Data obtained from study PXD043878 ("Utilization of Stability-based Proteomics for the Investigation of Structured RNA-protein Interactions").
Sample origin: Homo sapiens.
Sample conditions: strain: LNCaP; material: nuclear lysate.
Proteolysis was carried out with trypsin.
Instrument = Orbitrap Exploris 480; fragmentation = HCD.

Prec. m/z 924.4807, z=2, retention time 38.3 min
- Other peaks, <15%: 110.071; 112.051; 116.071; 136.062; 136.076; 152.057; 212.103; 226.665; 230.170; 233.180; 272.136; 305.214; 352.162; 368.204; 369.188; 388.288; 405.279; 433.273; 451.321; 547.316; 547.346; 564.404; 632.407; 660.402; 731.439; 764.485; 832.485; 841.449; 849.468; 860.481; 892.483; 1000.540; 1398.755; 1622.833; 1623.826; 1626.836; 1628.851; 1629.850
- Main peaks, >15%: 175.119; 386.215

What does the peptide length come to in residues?
14 residues.

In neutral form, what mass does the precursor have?
(m/z − 1.00728) × 2 = 1846.947 Da.

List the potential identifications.
[+304.2071]-QNLAEM[+15.9949]GLAVDPNR
Confidence: 0.99

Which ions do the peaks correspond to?
- y1, 175.119
- internal-PN, 212.103
- y2-17, 272.136
- tag ion, 305.214
- y3-18, 368.204
- y3-17, 369.188
- y3, 386.215
- a1, 405.279
- b1, 433.273
- b2, 547.316
- a3, 632.407
- b3, 660.402
- b4, 731.439
- a5, 832.485
- y8, 841.449
- b5, 860.481
- precursor-64^2+, 892.483
- b7-64, 1000.540
- b11-64, 1398.755

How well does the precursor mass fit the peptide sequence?
Calc. m/z 924.4839, error -3.4 ppm.

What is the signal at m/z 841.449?
The ion observed at m/z 841.449 is y8. It represents the last 8 residues (GLAVDPNR), charge 1+.

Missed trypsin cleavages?
Zero.